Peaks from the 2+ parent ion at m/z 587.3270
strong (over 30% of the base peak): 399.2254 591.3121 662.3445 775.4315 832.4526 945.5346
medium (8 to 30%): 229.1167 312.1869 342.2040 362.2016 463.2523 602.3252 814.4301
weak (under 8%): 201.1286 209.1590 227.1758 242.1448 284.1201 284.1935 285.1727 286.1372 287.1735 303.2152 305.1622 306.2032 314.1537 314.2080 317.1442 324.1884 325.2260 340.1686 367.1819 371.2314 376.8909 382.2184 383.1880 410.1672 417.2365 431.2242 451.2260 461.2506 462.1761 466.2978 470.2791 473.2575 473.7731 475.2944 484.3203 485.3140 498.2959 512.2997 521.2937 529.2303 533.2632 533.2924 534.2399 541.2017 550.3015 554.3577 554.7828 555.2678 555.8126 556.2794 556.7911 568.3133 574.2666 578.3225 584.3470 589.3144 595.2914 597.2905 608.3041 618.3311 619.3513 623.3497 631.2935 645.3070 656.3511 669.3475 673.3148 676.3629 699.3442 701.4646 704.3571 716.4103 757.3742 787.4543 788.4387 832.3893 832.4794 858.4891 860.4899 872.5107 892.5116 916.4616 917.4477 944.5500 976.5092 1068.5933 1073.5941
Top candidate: DLLGIAQTGTGK (confident, 99%)
Modified residues: none
Monoisotopic mass: 1172.6401 Da
Error: -0.6 ppm
Matched intensity: 63%
Bonds covered: 7 of 11
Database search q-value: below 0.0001
Species: Caulobacter vibrioides
Interpreted peaks:
ion	m/z
y4	362.20
y5 +T	463.25
y6 +Q	591.31
y7 +A	662.34
y8 +I	775.43
y9 +G	832.45
y10 +L	945.53
b2 +DL	229.12
b3 +L	342.20
b4 +G	399.23
b5 +I	512.30
y3-H2O	287.17
y9-H2O	814.43
y11-NH3^2	521.29
b3-H2O	324.19
a3	314.21
a4	371.23
precursor-H2O^2	578.32
int LL	227.18
int TGTG	317.14

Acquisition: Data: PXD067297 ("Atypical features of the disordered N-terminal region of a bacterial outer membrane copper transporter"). Source organism: Caulobacter vibrioides NA1000. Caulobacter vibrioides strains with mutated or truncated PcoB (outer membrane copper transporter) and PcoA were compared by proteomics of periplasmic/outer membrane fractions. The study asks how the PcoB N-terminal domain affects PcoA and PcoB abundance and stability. Sample conditions: strain: NA1000; medium: PYE. Enzyme used for proteolysis: trypsin. Recorded on timsTOF Pro.